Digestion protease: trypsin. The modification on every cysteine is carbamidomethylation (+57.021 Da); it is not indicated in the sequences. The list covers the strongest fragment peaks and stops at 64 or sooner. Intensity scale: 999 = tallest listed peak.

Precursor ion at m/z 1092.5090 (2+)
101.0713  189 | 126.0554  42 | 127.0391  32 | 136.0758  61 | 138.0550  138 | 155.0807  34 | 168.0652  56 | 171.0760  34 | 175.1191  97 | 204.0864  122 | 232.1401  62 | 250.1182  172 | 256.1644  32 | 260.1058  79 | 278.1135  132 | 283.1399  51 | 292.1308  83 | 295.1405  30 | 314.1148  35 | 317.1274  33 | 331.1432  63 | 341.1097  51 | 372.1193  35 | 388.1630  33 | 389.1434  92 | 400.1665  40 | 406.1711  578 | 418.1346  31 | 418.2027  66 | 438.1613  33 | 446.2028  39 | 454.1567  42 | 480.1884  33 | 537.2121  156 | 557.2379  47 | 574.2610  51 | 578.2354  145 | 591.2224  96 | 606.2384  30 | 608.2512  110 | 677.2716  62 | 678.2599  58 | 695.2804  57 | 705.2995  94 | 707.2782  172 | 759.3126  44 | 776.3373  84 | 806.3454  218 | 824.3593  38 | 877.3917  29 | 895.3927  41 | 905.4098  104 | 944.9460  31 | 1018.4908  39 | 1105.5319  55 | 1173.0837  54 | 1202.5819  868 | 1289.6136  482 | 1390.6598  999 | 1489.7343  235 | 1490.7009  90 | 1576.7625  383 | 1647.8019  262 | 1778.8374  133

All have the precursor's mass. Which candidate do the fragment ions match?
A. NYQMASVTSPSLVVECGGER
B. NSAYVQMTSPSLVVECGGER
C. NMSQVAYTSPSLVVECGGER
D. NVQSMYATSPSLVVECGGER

NYQMASVTSPSLVVECGGER, listed as A.

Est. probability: 99%
What each peak is:
  175.1191 y1
  418.2027 y4
  578.2354 y5
  707.2782 y6
  806.3454 y7
  905.4098 y8
  1018.4908 y9
  1105.5319 y10
  1202.5819 y11
  1289.6136 y12
  1390.6598 y13
  1489.7343 y14
  1576.7625 y15
  1647.8019 y16
  1778.8374 y17
  278.1135 b2
  406.1711 b3
  537.2121 b4
  608.2512 b5
  695.2804 b6
  895.3927 b8
  944.9460 y18-H2O++
  260.1058 b2-H2O
  388.1630 b3-H2O
  389.1434 b3-NH3
  591.2224 b5-NH3
  677.2716 b6-H2O
  678.2599 b6-NH3
  776.3373 b7-H2O
  877.3917 b8-H2O
  250.1182 a2
  292.1308 int YQ
  331.1432 int QMA
  101.0713 immonium Q
  136.0758 immonium Y